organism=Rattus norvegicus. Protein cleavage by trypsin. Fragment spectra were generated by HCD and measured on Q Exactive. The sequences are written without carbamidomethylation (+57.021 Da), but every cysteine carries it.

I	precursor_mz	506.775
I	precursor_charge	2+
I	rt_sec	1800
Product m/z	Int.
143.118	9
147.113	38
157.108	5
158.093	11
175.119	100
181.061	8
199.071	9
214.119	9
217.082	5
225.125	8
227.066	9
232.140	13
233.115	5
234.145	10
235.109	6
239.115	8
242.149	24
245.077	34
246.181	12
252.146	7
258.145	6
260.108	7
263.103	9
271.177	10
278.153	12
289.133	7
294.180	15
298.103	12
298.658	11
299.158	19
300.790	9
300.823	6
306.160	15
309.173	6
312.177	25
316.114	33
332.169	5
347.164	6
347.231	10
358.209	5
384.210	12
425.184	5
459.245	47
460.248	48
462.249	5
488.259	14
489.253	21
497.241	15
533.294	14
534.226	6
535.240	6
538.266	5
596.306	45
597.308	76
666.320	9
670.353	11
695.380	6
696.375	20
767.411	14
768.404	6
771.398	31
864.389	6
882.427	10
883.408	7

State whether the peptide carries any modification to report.
No.

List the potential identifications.
#1 LQTHADLSK - 0.99

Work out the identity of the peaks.
| m/z | ion |
|---|---|
| 147.113 | y1+ |
| 771.398 | y7+ |
| 242.149 | b2+ |
| 533.294 | y5+ |
| 670.353 | y6+ |
| 234.145 | y2+ |
| 882.427 | y8-NH3+ |
| 347.231 | y3+ |
| 666.320 | b6+ |
| 225.125 | b2-NH3+ |
| 258.145 | y5-H2O++ |

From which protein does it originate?
Spectrin beta chain (LOC314251, A6HCB4), residues 1385 to 1393 (shared; other genes: 1).

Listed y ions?
y1, y2, y3, y5, y6 and y7.